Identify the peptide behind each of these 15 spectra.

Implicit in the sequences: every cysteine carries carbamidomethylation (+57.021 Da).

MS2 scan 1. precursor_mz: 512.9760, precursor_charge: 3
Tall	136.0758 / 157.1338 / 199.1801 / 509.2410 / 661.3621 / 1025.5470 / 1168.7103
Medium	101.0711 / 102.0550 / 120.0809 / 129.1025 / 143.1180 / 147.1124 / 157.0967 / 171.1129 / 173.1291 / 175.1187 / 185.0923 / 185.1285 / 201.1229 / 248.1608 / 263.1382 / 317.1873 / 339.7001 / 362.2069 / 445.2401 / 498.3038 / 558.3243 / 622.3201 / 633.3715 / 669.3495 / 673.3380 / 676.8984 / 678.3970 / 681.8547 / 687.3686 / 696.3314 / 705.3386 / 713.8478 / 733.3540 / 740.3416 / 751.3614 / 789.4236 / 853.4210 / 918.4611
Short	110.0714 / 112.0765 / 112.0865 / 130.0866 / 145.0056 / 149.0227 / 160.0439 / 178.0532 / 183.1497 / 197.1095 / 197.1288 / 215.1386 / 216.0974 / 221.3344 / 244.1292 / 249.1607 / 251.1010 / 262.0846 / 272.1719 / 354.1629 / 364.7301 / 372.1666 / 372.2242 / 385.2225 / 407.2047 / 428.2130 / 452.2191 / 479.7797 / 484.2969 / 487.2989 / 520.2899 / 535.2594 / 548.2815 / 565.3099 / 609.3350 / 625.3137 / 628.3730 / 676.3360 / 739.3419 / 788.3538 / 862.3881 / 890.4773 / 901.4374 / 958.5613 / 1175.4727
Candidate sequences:
  ALPSPIEKTISKPR (90%)
Cleavages seen: 7 of 13; Observed mass: 1535.906 Da; Order not fixed by the main ion series: A1-L2, P5-I6, E7-I10, S11-K12
Fragment annotation: 102.0550 (immonium E); 112.0865 (immonium R-NH3); 157.1338 (a2); 175.1187 (y1); 185.1285 (b2); 272.1719 (y2); 487.2989 (y4); 628.3730 (y11²⁺); 633.3715 (b12²⁺); 676.8984 (y12²⁺); 958.5613 (y8); 1168.7103 (y10)

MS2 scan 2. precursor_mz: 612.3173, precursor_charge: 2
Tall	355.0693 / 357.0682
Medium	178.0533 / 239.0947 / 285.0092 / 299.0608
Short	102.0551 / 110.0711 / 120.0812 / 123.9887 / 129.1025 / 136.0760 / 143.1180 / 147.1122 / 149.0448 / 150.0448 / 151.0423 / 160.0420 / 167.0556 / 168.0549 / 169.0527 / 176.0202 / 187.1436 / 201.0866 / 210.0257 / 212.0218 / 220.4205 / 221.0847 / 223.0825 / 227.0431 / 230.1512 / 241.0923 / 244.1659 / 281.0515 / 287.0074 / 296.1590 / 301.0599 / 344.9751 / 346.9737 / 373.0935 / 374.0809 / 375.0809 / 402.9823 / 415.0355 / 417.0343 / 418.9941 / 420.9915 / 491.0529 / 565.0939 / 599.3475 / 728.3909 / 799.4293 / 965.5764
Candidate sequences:
  (pyro)-QLAEAEAAAAAPK (90%)
Cleavages seen: 6 of 12; Observed mass: 1222.620 Da; Order not fixed by the main ion series: Q1-A3
Fragment annotation: 102.0551 (immonium E); 129.1025 (y1-H2O); 147.1122 (y1); 244.1659 (y2); 296.1590 (b3); 599.3475 (y7); 728.3909 (y8); 799.4293 (y9)

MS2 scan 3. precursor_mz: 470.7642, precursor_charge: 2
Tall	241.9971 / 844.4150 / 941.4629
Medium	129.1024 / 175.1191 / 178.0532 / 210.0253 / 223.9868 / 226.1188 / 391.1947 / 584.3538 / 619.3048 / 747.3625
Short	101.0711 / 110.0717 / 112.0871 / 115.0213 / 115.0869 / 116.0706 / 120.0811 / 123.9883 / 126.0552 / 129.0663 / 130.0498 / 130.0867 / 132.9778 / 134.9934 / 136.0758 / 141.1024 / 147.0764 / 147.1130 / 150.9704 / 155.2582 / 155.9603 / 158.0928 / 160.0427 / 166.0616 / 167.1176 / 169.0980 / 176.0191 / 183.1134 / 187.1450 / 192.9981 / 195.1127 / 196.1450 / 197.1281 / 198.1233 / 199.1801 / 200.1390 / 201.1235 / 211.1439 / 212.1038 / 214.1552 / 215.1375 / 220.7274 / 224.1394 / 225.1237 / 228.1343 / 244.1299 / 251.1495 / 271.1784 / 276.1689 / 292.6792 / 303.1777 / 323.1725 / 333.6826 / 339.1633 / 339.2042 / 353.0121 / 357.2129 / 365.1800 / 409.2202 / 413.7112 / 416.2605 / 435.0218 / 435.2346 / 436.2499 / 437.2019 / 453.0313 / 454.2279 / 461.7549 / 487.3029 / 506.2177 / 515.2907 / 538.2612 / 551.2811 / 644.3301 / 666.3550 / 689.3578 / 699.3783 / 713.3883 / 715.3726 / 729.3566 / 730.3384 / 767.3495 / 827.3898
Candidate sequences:
  QIDPAIQR (90%)
Cleavages seen: 6 of 7; Observed mass: 939.514 Da; Order not fixed by the main ion series: Q1-I2
Fragment annotation: 101.0711 (a1); 112.0871 (immonium R-NH3); 158.0928 (y1-NH3); 175.1191 (y1); 214.1552 (a2); 224.1394 (b2-H2O); 225.1237 (b2-NH3); 292.6792 (y5²⁺); 303.1777 (y2); 339.1633 (b3-H2O); 416.2605 (y3); 437.2019 (b4-NH3); 454.2279 (b4); 461.7549 (precursor-H2O²⁺); 487.3029 (y4); 584.3538 (y5); 699.3783 (y6)

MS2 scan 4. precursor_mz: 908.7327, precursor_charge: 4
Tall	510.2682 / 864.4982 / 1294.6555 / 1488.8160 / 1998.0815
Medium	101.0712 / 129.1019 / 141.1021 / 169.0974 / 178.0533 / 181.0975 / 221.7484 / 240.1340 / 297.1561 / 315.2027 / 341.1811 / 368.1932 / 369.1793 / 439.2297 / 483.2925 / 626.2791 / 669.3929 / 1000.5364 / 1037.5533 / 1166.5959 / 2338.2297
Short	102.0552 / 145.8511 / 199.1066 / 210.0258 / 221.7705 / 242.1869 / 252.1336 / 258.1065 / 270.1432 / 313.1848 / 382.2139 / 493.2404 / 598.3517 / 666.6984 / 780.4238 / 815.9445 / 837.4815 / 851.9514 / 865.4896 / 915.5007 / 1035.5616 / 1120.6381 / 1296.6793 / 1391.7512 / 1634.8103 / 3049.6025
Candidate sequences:
  LKVEGAAPAAEEQPTAAPAQAAAPAAEQKPAAAAPAPAK (90%)
Cleavages seen: 18 of 38; Observed mass: 3630.902 Da; Order not fixed by the main ion series: L1-K2, V3-A6, P8-A9, A10-E11, P14-A17, P18-A19, Q20-A21, A25-E27, Q28-K29, P30-A32, P35-A36, P37-K39
Fragment annotation: 101.0712 (immonium Q); 102.0552 (immonium E); 129.1019 (y1-H2O); 141.1021 (internal AP-CO); 169.0974 (internal AP); 181.0975 (internal PT-H2O); 199.1066 (internal PT); 240.1340 (internal AAP); 242.1869 (b2); 252.1336 (internal PTA-H2O); 258.1065 (internal EQ); 270.1432 (internal PTA); 297.1561 (internal PAQ); 313.1848 (y7²⁺); 315.2027 (y3); 341.1811 (internal PTAA); 368.1932 (internal APAQ); 439.2297 (internal PAQAA); 483.2925 (y5); 510.2682 (b11-H2O²⁺); 598.3517 (b6); 626.2791 (internal PAAEEQ); 666.6984 (y22³⁺); 669.3929 (b7); 780.4238 (y17²⁺); 815.9445 (y18²⁺); 837.4815 (b9); 864.4982 (y10); 915.5007 (y20²⁺); 1037.5533 (b11); 1120.6381 (y12); 1166.5959 (b12); 1294.6555 (b13); 1391.7512 (y15); 1488.8160 (y16); 1634.8103 (b17); 1998.0815 (y22); 2338.2297 (y26)

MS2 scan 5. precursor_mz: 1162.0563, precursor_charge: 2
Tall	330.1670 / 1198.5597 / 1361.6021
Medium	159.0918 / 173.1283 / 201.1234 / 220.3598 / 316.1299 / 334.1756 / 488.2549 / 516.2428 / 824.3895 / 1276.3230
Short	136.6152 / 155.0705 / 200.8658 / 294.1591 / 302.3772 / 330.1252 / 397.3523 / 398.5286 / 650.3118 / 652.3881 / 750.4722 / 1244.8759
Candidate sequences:
  SLEWIGYIYPYNGGTGYNQK (90%)
Cleavages seen: 6 of 19; Observed mass: 2322.098 Da; Order not fixed by the main ion series: S1-L2, I5-I8, P10-N12, G13-K20
Fragment annotation: 159.0918 (immonium W); 173.1283 (a2); 201.1234 (b2); 316.1299 (internal EW); 330.1670 (b3); 334.1756 (internal IGY); 516.2428 (b4); 824.3895 (y8); 1198.5597 (y11); 1361.6021 (y12)

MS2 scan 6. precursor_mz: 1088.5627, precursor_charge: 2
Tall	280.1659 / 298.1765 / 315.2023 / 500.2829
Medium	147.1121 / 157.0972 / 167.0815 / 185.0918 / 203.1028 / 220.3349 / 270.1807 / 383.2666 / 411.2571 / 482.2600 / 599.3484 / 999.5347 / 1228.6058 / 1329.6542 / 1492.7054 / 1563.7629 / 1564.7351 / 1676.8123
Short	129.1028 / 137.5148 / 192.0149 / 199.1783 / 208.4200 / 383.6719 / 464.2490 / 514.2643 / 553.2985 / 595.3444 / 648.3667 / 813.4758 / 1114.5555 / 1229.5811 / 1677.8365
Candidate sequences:
  TTPSIIAYTNDGETLVGQPAK (99%)
Cleavages seen: 12 of 20; Observed mass: 2175.111 Da; Order not fixed by the main ion series: P3-I6, G12-E13, T14-L15, G17-Q18, P19-A20
Fragment annotation: 129.1028 (y1-H2O); 147.1121 (y1); 157.0972 (internal VG); 185.0918 (b2-H2O); 203.1028 (b2); 270.1807 (internal LVG); 298.1765 (y3-NH3); 315.2023 (y3); 411.2571 (internal PSII); 482.2600 (b5-H2O); 500.2829 (y5); 595.3444 (b6-H2O); 599.3484 (y6); 813.4758 (y8); 999.5347 (y10); 1114.5555 (y11); 1228.6058 (y12); 1329.6542 (y13); 1492.7054 (y14); 1563.7629 (y15); 1676.8123 (b16)

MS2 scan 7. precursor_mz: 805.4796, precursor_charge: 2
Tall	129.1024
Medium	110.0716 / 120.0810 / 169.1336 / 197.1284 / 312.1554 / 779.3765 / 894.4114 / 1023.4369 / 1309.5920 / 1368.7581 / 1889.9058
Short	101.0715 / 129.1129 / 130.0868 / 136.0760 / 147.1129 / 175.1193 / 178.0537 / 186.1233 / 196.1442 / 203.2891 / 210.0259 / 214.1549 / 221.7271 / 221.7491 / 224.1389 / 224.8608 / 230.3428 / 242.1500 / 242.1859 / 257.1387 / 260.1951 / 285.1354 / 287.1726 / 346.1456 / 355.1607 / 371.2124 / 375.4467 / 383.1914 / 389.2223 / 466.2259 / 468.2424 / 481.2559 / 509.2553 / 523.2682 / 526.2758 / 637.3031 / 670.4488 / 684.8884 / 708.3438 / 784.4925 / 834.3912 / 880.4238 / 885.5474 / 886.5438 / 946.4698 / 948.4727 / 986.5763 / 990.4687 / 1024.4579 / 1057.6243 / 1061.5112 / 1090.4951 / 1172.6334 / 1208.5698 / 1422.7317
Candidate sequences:
  LKPVDATTNPSLLLK (90%)
Cleavages seen: 9 of 14; Observed mass: 1608.945 Da; Order not fixed by the main ion series: L1-K2, P3-V4, P10-L13
Fragment annotation: 129.1024 (y1-H2O); 130.0868 (y1-NH3); 147.1129 (y1); 242.1859 (b2); 260.1951 (y2); 670.4488 (y6); 684.8884 (y13²⁺); 784.4925 (y7); 885.5474 (y8); 886.5438 (y8 M+1); 986.5763 (y9); 1057.6243 (y10); 1172.6334 (y11); 1368.7581 (y13)

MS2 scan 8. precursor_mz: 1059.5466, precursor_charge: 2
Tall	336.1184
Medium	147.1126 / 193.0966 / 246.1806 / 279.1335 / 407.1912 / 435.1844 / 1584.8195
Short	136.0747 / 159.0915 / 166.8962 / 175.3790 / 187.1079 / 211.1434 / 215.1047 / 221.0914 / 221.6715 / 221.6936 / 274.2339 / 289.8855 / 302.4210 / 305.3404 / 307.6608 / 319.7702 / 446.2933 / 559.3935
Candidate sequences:
  GYDVVSGGTDNHLMLISLVK (90%)
Cleavages seen: 7 of 19; Observed mass: 2117.079 Da; Order not fixed by the main ion series: G1-Y2, S6-I16, S17-L18
Fragment annotation: 136.0747 (immonium Y); 147.1126 (y1); 187.1079 (internal VS); 193.0966 (a2); 221.0914 (b2); 246.1806 (y2); 336.1184 (b3); 407.1912 (a4); 435.1844 (b4); 446.2933 (y4); 1584.8195 (y15)

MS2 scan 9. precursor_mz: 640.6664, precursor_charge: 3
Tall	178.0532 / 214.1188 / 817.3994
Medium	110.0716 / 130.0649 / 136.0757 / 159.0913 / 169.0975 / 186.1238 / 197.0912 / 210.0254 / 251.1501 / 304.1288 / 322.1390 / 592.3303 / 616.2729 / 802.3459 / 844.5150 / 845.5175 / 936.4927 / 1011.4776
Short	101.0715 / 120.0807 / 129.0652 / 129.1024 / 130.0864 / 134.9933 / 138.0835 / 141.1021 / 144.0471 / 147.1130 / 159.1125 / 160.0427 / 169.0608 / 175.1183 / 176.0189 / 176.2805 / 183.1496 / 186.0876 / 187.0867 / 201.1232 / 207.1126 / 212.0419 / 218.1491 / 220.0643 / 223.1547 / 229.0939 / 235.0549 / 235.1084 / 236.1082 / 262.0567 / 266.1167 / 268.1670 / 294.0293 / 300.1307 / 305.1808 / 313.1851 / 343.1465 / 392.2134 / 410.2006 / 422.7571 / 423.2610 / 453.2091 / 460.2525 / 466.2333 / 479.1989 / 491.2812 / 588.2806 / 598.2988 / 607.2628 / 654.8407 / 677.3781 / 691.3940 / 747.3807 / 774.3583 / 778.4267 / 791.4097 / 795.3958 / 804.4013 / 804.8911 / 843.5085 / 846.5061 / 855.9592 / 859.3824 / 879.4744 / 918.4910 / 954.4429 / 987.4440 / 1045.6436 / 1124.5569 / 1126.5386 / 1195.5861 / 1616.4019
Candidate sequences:
  VNVNGGAIALGHPIGASGCR (99%)
Cleavages seen: 12 of 19; Observed mass: 1918.977 Da; Order not fixed by the main ion series: V1-N2, G5-A7, P13-I14, G15-A16, S17-C19
Fragment annotation: 110.0716 (immonium H); 175.1183 (y1); 186.0876 (internal GGA); 186.1238 (a2); 197.0912 (b2-NH3); 214.1188 (b2); 229.0939 (internal NGG); 300.1307 (internal NGGA); 304.1288 (y6²⁺); 313.1851 (b3); 410.2006 (b4-NH3); 466.2333 (b5-H2O); 479.1989 (y4); 598.2988 (y12²⁺); 607.2628 (y6); 654.8407 (y13²⁺); 747.3807 (y16²⁺); 778.4267 (b9-H2O); 795.3958 (y17-H2O²⁺); 804.4013 (y17²⁺); 817.3994 (y8); 954.4429 (y9); 1011.4776 (y10); 1124.5569 (y11); 1195.5861 (y12)

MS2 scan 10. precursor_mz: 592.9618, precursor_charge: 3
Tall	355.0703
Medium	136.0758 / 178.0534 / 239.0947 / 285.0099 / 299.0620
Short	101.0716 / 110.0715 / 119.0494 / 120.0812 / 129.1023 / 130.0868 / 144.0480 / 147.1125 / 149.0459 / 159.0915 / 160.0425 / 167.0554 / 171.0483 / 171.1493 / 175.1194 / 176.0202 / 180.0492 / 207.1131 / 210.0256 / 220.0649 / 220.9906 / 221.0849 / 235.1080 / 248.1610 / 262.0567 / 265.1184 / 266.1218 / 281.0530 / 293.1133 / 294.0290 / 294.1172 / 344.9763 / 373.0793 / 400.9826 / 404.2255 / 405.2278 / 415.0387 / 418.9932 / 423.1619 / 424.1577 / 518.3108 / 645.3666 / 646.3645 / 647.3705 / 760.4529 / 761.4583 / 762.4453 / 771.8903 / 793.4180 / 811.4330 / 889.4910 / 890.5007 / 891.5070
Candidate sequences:
  AYYGVQFHPEVTHTK (90%)
Cleavages seen: 4 of 14; Observed mass: 1775.864 Da; Order not fixed by the main ion series: A1-Y2, Y3-H8, P9-H13
Fragment annotation: 101.0716 (immonium Q); 110.0715 (immonium H); 120.0812 (immonium F); 129.1023 (y1-H2O); 130.0868 (y1-NH3); 136.0758 (immonium Y); 147.1125 (y1); 207.1131 (a2); 235.1080 (b2); 248.1610 (y2); 771.8903 (y13²⁺); 793.4180 (y7-H2O); 811.4330 (y7)

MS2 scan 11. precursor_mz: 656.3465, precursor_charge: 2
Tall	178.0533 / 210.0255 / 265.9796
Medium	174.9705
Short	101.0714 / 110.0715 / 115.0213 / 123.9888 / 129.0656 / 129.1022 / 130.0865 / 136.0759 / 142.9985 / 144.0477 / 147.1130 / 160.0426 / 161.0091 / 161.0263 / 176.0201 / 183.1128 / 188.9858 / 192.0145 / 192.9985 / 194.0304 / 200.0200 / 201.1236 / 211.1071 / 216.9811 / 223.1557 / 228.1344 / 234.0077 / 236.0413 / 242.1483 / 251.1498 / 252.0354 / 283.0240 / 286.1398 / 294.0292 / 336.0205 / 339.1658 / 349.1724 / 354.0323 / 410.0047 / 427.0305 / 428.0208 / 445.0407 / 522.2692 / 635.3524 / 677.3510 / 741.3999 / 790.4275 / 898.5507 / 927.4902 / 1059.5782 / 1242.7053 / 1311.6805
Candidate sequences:
  DGLVHISQISDK (90%)
Cleavages seen: 6 of 11; Observed mass: 1310.678 Da; Order not fixed by the main ion series: D1-L3, S7-I9, S10-D11
Fragment annotation: 101.0714 (immonium Q); 110.0715 (immonium H); 129.1022 (y1-H2O); 130.0865 (y1-NH3); 147.1130 (y1); 286.1398 (b3); 349.1724 (y3); 522.2692 (b5); 635.3524 (b6); 677.3510 (y6); 790.4275 (y7); 927.4902 (y8)

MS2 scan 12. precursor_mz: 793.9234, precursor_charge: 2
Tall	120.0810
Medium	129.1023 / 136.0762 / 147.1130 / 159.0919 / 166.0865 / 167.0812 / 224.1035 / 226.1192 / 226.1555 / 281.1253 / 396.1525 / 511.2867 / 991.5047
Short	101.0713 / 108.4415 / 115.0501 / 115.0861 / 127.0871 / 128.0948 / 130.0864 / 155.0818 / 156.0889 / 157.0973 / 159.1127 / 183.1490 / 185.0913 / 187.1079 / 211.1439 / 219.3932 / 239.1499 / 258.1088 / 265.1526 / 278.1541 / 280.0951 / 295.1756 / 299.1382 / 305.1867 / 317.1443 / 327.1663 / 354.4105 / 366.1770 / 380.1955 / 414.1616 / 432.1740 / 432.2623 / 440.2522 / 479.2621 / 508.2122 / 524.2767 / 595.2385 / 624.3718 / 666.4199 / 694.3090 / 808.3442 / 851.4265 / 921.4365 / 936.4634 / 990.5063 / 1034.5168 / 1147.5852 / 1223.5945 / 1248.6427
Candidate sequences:
  LPQTLLLNVSDDMK (99%)
Cleavages seen: 11 of 13; Observed mass: 1585.832 Da; Order not fixed by the main ion series: L1-P2
Fragment annotation: 101.0713 (immonium Q); 129.1023 (y1-H2O); 130.0864 (y1-NH3); 147.1130 (y1); 183.1490 (a2); 211.1439 (b2); 278.1541 (y2); 440.2522 (b4); 508.2122 (y4); 595.2385 (y5); 666.4199 (b6); 694.3090 (y6); 808.3442 (y7); 921.4365 (y8); 1034.5168 (y9); 1248.6427 (y11)

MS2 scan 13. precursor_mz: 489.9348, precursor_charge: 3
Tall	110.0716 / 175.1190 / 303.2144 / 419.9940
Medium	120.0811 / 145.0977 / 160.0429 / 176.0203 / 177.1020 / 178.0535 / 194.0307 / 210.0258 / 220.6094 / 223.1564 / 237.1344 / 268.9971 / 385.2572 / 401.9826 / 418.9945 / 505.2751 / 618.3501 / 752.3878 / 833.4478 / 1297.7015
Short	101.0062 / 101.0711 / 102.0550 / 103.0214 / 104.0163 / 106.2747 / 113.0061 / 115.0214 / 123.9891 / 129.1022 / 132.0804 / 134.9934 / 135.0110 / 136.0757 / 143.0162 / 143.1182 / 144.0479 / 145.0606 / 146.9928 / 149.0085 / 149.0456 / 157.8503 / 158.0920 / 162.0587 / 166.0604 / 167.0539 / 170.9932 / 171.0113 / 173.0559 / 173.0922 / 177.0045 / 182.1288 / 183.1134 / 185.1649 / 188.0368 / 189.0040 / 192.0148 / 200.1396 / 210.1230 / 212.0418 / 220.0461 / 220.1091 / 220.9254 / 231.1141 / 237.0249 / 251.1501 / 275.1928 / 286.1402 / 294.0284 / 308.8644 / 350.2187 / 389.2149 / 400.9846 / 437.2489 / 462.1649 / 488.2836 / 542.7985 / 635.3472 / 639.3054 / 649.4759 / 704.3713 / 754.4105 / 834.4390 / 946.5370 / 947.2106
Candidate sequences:
  DGLVHISQISDKR (99%)
Cleavages seen: 7 of 12; Observed mass: 1466.783 Da; Order not fixed by the main ion series: D1-G2, V4-H5, S7-I9, S10-D11
Fragment annotation: 101.0711 (immonium Q); 110.0716 (immonium H); 145.0606 (a2); 158.0920 (y1-NH3); 173.0559 (b2); 175.1190 (y1); 286.1402 (b3); 303.2144 (y2); 350.2187 (internal LVH); 437.2489 (internal VHIS); 505.2751 (y4); 635.3472 (b6); 704.3713 (b7-H2O); 833.4478 (y7); 946.5370 (y8)

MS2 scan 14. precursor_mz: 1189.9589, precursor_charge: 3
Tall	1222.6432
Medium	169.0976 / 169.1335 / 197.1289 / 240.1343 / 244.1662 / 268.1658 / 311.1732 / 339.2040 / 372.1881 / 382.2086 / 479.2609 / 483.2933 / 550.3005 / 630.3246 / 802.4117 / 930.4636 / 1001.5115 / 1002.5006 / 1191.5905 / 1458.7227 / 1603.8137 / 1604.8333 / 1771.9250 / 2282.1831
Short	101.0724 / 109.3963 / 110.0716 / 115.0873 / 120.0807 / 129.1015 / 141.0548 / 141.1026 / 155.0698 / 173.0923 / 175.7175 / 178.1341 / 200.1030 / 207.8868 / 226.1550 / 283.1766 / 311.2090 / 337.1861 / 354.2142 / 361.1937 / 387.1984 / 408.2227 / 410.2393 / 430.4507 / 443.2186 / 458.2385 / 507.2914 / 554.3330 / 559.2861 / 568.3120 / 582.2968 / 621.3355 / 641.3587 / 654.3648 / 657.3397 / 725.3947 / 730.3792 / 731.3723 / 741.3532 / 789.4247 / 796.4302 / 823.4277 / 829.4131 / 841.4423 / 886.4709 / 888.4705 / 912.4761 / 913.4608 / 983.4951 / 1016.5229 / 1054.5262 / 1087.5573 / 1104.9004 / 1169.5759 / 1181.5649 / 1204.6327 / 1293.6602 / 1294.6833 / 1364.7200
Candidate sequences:
  TAAQPVYAQAPAFAAPVAAPAPAAAAPAAAAAESAPAAPK (99%)
Cleavages seen: 20 of 39; Observed mass: 3566.855 Da; Order not fixed by the main ion series: T1-A2, A3-Q4, P5-V6, P11-A12, F13-A15, P16-A19, P20-A21, P22-A24, P27-A30, A32-E33, P36-A38, P39-K40
Fragment annotation: 101.0724 (immonium Q); 120.0807 (immonium F); 129.1015 (y1-H2O); 141.1026 (internal AP-CO); 169.0976 (internal AP); 169.1335 (internal PV-CO); 173.0923 (b2); 197.1289 (internal PV); 200.1030 (internal AQ); 226.1550 (y2-H2O); 240.1343 (internal APA); 244.1662 (y2); 268.1658 (internal APV); 311.1732 (internal AAPA); 337.1861 (internal APAP); 339.2040 (internal AAPV); 372.1881 (b4); 382.2086 (internal PAAAA); 408.2227 (internal PAPAA); 458.2385 (internal PAFAA); 479.2609 (internal PAPAAA); 483.2933 (y5); 507.2914 (internal PVAAPA); 550.3005 (b6-H2O); 554.3330 (y6); 559.2861 (internal PVYAQ); 568.3120 (b6); 630.3246 (internal PVYAQA); 641.3587 (y7); 731.3723 (b7); 802.4117 (b8); 823.4277 (y9-H2O); 841.4423 (y9); 886.4709 (y21²⁺); 912.4761 (y10); 913.4608 (y22-NH3²⁺); 930.4636 (b9); 983.4951 (b10-H2O); 1001.5115 (b10); 1169.5759 (b12); 1204.6327 (y14-H2O); 1222.6432 (y14); 1293.6602 (y15); 1364.7200 (y16); 1458.7227 (b15); 1603.8137 (y19); 1771.9250 (y21)

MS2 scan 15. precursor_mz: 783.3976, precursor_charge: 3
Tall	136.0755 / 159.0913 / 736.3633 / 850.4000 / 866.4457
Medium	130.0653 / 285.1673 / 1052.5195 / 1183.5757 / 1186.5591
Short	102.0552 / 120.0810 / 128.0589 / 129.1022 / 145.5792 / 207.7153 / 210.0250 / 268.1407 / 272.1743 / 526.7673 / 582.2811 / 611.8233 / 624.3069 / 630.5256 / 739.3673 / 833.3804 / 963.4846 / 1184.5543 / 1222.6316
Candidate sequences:
  QRPGQGLEWIGYINPGNGYTK (90%)
Cleavages seen: 9 of 20; Observed mass: 2347.171 Da; Order not fixed by the main ion series: Q1-R2, P3-E8, P15-G16, N17-K21
Fragment annotation: 102.0552 (immonium E); 129.1022 (y1-H2O); 136.0755 (immonium Y); 159.0913 (immonium W); 268.1407 (b2-NH3); 285.1673 (b2); 526.7673 (b9²⁺); 582.2811 (y5); 611.8233 (b11²⁺); 736.3633 (y7); 833.3804 (y8-NH3); 850.4000 (y8); 866.4457 (b8); 963.4846 (y9); 1052.5195 (b9); 1183.5757 (y11); 1222.6316 (b11)

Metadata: Proteins were digested with trypsin. Acquisition was done on Orbitrap Fusion. These are deconvoluted peaks, so an ion of higher charge, the precursor included, can appear at its 1+ m/z.